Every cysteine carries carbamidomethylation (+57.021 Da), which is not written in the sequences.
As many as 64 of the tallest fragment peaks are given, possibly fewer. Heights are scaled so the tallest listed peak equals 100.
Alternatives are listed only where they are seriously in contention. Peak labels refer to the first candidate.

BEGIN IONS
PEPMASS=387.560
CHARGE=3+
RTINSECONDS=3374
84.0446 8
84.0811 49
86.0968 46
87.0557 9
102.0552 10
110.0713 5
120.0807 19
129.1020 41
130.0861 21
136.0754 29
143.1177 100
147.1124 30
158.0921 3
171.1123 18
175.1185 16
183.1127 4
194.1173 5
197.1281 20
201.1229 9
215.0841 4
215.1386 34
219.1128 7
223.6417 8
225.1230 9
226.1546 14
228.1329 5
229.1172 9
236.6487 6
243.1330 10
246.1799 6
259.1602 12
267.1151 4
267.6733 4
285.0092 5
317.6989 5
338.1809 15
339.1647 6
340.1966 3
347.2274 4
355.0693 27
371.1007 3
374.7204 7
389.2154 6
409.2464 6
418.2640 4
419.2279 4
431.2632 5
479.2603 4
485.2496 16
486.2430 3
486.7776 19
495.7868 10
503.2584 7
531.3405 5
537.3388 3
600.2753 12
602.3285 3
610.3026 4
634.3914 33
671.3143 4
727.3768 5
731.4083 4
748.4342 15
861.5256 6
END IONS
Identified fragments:
m/z 147.1124: y1 +K
m/z 246.1799: y2 +V
m/z 409.2464: y3 +Y
m/z 537.3388: y4 +K
m/z 634.3914: y5 +P
m/z 317.6989: y5++
m/z 748.4342: y6 +N
m/z 374.7204: y6++
m/z 861.5256: y7 +L
m/z 431.2632: y7++
m/z 495.7868: y8++ +E
m/z 171.1123: b2 +AV
m/z 129.1020: y1-H2O
m/z 130.0861: y1-NH3
m/z 731.4083: y6-NH3
m/z 486.7776: y8-H2O++
m/z 143.1177: a2
m/z 201.1229: int VE-CO
m/z 215.1386: int EL-CO
m/z 225.1230: int EL-H2O
m/z 226.1546: int PK
m/z 228.1329: int LN
m/z 229.1172: int VE
m/z 243.1330: int EL
m/z 340.1966: int NPK
m/z 389.2154: int PKY
m/z 503.2584: int NPKY
m/z 84.0446: Imm-E-H2O
m/z 84.0811: Imm-K-NH3
m/z 86.0968: Imm-L/I
m/z 87.0557: Imm-N
m/z 102.0552: Imm-E
m/z 136.0754: Imm-Y
Proposed peptide: AVELNPKYVK
Est. probability: 99%
Modifications: none
Formula: C54H89N13O15
Calculated monoisotopic mass: 1159.6601 Da
Cleavages seen: 8 of 9
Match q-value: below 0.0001
Stretches of unproven order: A1-V2

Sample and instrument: Organisms in this study: Homo sapiens and Mus musculus. The proteins were cleaved with trypsin. What were the spectra measured on? Q Exactive.